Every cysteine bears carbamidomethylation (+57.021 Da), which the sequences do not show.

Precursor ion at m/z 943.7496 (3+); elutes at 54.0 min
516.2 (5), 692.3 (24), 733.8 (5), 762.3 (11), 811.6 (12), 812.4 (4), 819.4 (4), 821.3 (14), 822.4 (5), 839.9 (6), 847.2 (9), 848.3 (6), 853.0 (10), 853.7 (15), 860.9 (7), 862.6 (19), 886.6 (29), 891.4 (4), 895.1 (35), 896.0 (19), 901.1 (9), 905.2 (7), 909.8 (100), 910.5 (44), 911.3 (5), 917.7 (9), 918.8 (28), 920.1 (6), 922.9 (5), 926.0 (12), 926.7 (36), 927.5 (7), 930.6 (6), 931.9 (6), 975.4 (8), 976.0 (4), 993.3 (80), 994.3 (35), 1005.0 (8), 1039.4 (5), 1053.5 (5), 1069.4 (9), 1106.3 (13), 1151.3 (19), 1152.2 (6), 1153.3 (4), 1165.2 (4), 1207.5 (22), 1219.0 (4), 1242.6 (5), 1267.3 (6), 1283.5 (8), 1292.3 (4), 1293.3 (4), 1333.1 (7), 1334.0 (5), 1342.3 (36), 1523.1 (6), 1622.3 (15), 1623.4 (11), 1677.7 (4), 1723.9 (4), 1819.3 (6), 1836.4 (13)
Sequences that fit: {"EAAVLS[Phospho]EEELDQEVTIGDEPDSFVK": "90%"}
Elemental formula: C118H186N27O51P | Calculated monoisotopic mass: 2828.2529 Da | Mass error: -9.1 ppm | Share of listed intensity explained: 56% | Bond coverage: 9 of 24 | From protein: Actin cross-linking family 7 (Macf1, B1ARU4) | Location: 2963-2987
Peak assignments: 692.3 y6; 762.3 b13 2+ or b7-H2O; 811.6 b14 2+; 821.3 y7; 822.4 y7 isotope; 839.9 y15 2+; 853.7 b15-H2O 2+ or b15-NH3 2+; 862.6 b15 2+; 909.8 b16-H2O 2+; 918.8 b16 2+; 975.4 y9-H2O; 993.3 y9; 994.3 y9 isotope; 1005.0 b18 2+; 1053.5 b10-H3PO4; 1069.4 b19 2+ or b20-H3PO4 2+; 1106.3 y10; 1151.3 b10; 1152.2 b10 isotope; 1207.5 y11; 1219.0 b22 2+; 1283.5 b23-H2O 2+; 1292.3 b23 2+; 1333.1 b24-H2O 2+; 1342.3 b24 2+

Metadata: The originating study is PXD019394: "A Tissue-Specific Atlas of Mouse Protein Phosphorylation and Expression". The analysed material came from Mus musculus. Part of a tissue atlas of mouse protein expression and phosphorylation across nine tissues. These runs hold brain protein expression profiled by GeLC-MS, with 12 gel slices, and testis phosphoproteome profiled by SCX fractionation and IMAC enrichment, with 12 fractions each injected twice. The sample: run type: fraction series; material: testis; extract: phosphopeptides, SCX-IMAC enrichment; fraction: 3. The digest was prepared with trypsin. Note that the data were acquired on LTQ Orbitrap with CID fragmentation. Fragment masses are of low resolution, good to about 0.5 m/z.